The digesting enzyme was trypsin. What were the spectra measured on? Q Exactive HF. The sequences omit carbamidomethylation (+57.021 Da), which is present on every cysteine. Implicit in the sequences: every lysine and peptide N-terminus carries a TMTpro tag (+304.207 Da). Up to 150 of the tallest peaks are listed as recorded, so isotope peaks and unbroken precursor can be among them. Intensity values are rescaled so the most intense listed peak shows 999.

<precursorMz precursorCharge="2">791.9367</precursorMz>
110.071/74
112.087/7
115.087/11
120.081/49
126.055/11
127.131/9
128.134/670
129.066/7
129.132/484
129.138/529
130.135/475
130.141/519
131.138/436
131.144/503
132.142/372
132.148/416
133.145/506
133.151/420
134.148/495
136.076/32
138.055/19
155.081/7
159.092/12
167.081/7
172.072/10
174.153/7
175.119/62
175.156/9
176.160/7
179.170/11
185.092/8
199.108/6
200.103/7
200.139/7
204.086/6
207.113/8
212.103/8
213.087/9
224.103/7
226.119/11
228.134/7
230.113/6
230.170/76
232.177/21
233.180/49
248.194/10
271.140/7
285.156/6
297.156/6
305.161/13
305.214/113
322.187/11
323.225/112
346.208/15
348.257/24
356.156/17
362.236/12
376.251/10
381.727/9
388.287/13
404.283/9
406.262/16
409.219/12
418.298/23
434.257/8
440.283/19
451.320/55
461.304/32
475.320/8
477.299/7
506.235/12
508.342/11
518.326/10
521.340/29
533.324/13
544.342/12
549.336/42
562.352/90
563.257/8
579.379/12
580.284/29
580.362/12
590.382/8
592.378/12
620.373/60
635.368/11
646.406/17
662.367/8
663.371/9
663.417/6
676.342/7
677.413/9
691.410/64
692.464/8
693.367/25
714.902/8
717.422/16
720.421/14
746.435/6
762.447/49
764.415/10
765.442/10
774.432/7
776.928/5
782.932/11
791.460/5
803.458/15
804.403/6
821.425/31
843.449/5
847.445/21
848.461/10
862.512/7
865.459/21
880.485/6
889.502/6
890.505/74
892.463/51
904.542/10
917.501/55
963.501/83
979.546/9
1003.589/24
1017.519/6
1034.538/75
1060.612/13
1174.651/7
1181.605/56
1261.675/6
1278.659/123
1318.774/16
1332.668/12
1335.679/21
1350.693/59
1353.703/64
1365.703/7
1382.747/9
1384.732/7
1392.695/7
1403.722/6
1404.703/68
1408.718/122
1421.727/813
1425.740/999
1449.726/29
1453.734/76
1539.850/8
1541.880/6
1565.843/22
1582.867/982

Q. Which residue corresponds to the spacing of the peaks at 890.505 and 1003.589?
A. The distance between the peaks is 113.084, which fits the residue mass of leucine or isoleucine (L/I), 113.084.

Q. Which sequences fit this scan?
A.
* PFAAAQIGNSFR	firm, 99%

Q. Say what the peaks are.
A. R-NH3 immonium 112.087; F immonium 120.081; reporter 127.131; reporter 128.134; reporter 129.132; reporter 129.138; reporter 130.135; reporter 130.141; reporter 131.138; reporter 131.144; reporter 132.142; reporter 132.148; reporter 133.145; reporter 133.151; reporter 134.148; y1 175.119; y2-NH3 305.161; whole tag 305.214; y2 322.187; y3 409.219; y4-NH3 506.235; a2 521.340; b2 549.336; y5-NH3 563.257; y5 580.284; a3 592.378; b3 620.373; a4 663.417; y6-NH3 676.342; b4 691.410; y6 693.367; b5 762.447; precursor-H2O^2+ 782.932; y7-NH3 804.403; y7 821.425; a6 862.512; b6 890.505; y8 892.463; y9 963.501; b7 1003.589; y10-NH3 1017.519; y10 1034.538; b8 1060.612; b9 1174.651; y11 1181.605; b10 1261.675; precursor 1582.867

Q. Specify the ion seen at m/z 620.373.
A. The ion b3 gives the peak at m/z 620.373; it corresponds to the first 3 residues (PFA), charge 1+.

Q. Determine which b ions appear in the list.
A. b2, b3, b4, b5, b6, b7, b8, b9 and b10.

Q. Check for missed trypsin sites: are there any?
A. The peptide contains none.